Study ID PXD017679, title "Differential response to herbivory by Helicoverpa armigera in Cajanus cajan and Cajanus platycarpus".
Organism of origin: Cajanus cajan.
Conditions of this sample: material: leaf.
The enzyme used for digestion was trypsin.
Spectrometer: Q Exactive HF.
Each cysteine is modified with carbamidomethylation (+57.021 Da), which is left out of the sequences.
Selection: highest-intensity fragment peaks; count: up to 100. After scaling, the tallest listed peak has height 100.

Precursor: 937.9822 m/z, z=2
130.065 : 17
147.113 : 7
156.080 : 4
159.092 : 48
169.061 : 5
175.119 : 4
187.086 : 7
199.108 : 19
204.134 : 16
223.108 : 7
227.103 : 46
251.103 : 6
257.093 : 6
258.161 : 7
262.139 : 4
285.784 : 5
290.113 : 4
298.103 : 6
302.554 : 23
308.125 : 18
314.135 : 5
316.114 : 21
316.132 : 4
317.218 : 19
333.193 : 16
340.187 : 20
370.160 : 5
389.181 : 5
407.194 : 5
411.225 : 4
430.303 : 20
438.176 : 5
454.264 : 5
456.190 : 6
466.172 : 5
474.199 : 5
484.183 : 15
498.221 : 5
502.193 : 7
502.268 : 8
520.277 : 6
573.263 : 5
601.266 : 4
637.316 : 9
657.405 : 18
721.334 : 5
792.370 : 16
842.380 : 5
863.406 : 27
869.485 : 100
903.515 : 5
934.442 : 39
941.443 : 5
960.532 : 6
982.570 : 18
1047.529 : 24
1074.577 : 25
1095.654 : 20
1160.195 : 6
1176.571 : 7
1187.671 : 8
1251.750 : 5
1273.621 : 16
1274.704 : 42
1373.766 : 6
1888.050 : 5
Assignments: y1+ (147.113); y2+ (204.134); y3+ (317.218); y4+ (430.303); y9+ (903.515); y10+ (960.532); y11+ (1074.577); y12+ (1187.671); y13+ (1274.704); y14+ (1373.766); b3+ (316.114); b4+ (502.193); b5+ (601.266); b2-H2O+ (169.061); b3-H2O+ (298.103); b4-H2O+ (484.183); a4+ (474.199); a5+ (573.263); immonium W (159.092)
Proposed peptide: EGEWVSLNGSTGEVILGK 99%
Modified residues: none; Elemental formula: C82H131N21O29; Organism: Cajanus cajan